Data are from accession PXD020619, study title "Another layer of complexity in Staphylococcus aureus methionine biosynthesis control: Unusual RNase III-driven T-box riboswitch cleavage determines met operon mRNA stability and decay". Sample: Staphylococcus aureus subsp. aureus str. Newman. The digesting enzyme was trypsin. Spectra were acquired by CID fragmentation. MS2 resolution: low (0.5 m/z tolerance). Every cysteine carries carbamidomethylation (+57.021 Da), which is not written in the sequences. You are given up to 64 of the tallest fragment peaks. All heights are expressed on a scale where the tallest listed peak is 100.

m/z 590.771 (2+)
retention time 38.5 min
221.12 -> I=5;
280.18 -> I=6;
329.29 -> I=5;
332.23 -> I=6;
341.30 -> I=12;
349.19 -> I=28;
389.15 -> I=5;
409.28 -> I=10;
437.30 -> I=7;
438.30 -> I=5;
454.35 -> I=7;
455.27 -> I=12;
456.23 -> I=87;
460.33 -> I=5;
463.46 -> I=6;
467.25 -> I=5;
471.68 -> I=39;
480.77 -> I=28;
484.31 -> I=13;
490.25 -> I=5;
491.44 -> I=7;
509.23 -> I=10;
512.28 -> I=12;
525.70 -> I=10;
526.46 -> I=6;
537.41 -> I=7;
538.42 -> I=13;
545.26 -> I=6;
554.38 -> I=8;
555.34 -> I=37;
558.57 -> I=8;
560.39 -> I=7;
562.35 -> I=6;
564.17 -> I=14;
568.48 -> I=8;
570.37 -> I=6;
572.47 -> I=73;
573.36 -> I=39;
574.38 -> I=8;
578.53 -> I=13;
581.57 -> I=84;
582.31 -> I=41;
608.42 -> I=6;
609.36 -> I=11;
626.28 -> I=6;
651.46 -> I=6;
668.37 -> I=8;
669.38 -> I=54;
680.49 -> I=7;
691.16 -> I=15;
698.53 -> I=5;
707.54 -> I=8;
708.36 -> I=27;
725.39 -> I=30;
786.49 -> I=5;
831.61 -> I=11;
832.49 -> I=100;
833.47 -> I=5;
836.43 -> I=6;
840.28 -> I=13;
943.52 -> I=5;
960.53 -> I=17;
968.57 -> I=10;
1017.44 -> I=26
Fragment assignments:
* 221.12 = b2
* 332.23 = b3-NH3
* 341.30 = y3
* 349.19 = b3
* 456.23 = y4
* 480.77 = y8 2+
* 484.31 = a4
* 509.23 = y9 2+
* 512.28 = b4
* 537.41 = y5-H2O
* 555.34 = y5
* 581.57 = p-H2O 2+
* 608.42 = b5-H2O
* 609.36 = b5-NH3
* 626.28 = b5
* 651.46 = y6-H2O
* 669.38 = y6
* 708.36 = b6-NH3
* 725.39 = b6
* 832.49 = y7
* 833.47 = y7 isotope
* 840.28 = b7
* 943.52 = y8-NH3
* 960.53 = y8
* 1017.44 = y9
Leading candidate: YGQYNVDGEK(+8.01)
ID confidence: confident
Also possible: -
Modified residues: a heavy SILAC label on K10
Matched intensity: 58%
Backbone bonds with an ion: 7 of 9
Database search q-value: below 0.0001
Precursor neutral mass: 1179.527 Da